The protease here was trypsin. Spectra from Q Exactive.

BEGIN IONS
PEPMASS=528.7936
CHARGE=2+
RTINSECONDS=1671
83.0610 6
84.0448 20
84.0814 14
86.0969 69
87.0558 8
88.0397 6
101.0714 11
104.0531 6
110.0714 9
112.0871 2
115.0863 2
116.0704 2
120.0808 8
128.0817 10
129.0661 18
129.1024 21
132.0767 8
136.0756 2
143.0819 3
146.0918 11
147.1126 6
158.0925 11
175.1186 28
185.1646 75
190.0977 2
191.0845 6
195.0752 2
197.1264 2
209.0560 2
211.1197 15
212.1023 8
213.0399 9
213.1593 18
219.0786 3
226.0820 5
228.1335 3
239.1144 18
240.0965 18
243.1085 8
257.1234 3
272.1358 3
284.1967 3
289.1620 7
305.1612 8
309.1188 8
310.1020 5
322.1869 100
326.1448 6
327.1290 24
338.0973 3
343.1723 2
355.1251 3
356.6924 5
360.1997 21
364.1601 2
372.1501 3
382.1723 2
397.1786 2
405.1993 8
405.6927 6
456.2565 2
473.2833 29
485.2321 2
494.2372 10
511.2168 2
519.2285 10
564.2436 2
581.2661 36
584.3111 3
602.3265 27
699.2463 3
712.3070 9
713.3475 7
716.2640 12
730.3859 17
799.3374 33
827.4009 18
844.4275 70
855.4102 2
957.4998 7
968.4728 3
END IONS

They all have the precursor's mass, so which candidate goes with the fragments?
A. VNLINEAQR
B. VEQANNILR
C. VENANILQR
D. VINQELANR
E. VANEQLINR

The peptide is VINQELANR (D).

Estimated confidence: confident, 99%
Peak identities: 84.04 -> immonium E-18; 86.10 -> immonium L/I; 87.06 -> immonium N; 101.07 -> immonium Q; 112.09 -> immonium R-17; 158.09 -> y1-17; 175.12 -> y1; 185.16 -> a2; 213.16 -> b2; 228.13 -> internal-IN; 243.11 -> internal-NQ; 272.14 -> y2-17; 289.16 -> y2; 343.17 -> y3-17; 356.69 -> y6-18(2+); 360.20 -> y3; 372.15 -> internal-NQE; 456.26 -> y4-17; 473.28 -> y4; 485.23 -> internal-INQE; 584.31 -> b5; 602.33 -> y5; 730.39 -> y6; 827.40 -> y7-17; 844.43 -> y7